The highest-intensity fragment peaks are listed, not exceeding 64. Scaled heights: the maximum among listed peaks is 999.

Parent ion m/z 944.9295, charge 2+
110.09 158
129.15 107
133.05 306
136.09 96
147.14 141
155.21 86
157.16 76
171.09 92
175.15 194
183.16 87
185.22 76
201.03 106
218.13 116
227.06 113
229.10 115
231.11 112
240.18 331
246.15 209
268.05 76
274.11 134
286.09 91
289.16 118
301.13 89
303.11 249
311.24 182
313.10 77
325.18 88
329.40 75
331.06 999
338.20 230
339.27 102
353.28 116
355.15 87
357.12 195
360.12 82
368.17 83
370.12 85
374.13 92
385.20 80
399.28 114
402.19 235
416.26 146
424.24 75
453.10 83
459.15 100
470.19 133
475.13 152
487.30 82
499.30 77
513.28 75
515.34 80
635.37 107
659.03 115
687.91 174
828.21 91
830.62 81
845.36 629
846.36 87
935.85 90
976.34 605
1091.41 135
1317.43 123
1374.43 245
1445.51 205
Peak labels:
m/z 175.15: y1
m/z 338.20: y2
m/z 475.13: y3
m/z 845.36: y6
m/z 976.34: y7
m/z 1091.41: y8
m/z 1317.43: y10
m/z 1374.43: y11
m/z 687.91: y11^2
m/z 1445.51: y12
m/z 171.09: b2
m/z 331.06: b3
m/z 515.34: b5
m/z 157.16: y1-H2O
m/z 828.21: y6-NH3
m/z 313.10: b3-H2O
m/z 303.11: a3
m/z 935.85: p-H2O^2
m/z 110.09: imm H
m/z 136.09: imm Y
m/z 846.36: y6 iso1
Putative IDs:
  IGC[Carbamidomethyl]IAGPEDMPLC[Carbamidomethyl]HYR (very strong, 99%)
PTMs: carbamidomethylation on C3 and carbamidomethylation on C13
Intensity explained: 48%
Bond coverage: 11 of 15
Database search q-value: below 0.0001
Measured neutral mass: 1887.844 Da
Order not fixed by the main ion series: I1-G2, P7-E8, P11-C13

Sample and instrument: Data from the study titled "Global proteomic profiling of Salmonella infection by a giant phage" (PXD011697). Taxon: Salmonella phage SPN3US. Peptides were produced with trypsin as the protease. Instrument of acquisition: Orbitrap Fusion Lumos. Fragment m/z values are accurate only to about 0.5.